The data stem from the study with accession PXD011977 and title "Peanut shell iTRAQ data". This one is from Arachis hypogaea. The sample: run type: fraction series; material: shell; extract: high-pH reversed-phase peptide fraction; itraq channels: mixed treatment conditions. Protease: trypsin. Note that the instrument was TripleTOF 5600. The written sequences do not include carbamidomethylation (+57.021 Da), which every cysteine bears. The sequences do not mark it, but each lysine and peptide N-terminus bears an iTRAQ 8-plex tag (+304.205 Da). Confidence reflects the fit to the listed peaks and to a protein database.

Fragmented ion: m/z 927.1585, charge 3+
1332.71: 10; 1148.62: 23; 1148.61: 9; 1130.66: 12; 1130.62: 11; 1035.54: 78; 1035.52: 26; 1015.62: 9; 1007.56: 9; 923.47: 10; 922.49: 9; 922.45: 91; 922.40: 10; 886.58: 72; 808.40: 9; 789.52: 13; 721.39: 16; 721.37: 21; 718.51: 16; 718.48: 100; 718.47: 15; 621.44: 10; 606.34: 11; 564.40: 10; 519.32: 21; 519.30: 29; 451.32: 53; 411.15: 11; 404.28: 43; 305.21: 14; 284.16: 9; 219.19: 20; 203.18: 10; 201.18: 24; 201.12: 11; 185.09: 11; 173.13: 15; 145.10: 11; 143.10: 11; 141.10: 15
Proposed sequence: VDSN(deam)SNLLTTVTVDEPAPGLK
Conf.: 98%
Modified residues: deamidation on N4
Formula: C107[13C]14H203N29[15N]2O42
Precursor mass error: -20.7 ppm
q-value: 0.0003
From protein: Mitochondrial outer membrane protein porin (Ahy_A03g010952, A0A445DP69)
Location: 130-150
Neutral mass: 2778.454 Da
Order not shown by the fragments: T9-V13, P18-G19
Peak assignments:
1332.71: 10 "b_10-H2O+"; 1148.62: 23 "?"; 1148.61: 9 "b_8+"; 1130.66: 12 "?"; 1130.62: 11 "y_8+"; 1035.54: 78 "?"; 1035.52: 26 "b_7+"; 1015.62: 9 "y_7+"; 1007.56: 9 "?"; 923.47: 10 "?"; 922.49: 9 "?"; 922.45: 91 "b_6+"; 922.40: 10 "?"; 886.58: 72 "y_6+"; 808.40: 9 "b_5+"; 789.52: 13 "y_5+"; 721.39: 16 "?"; 721.37: 21 "b_4+"; 718.51: 16 "?"; 718.48: 100 "y_4+"; 718.47: 15 "?"; 621.44: 10 "?"; 606.34: 11 "b_3+"; 564.40: 10 "y_2+"; 519.32: 21 "?"; 519.30: 29 "b_2+"; 451.32: 53 "y_1+"; 411.15: 11 "?"; 404.28: 43 "b_1+"; 305.21: 14 "tag ion"; 284.16: 9 "?"; 219.19: 20 "?"; 203.18: 10 "?"; 201.18: 24 "?"; 201.12: 11 "int. TV"; 185.09: 11 "?"; 173.13: 15 "int. TV-CO"; 145.10: 11 "?"; 143.10: 11 "?"; 141.10: 15 "?"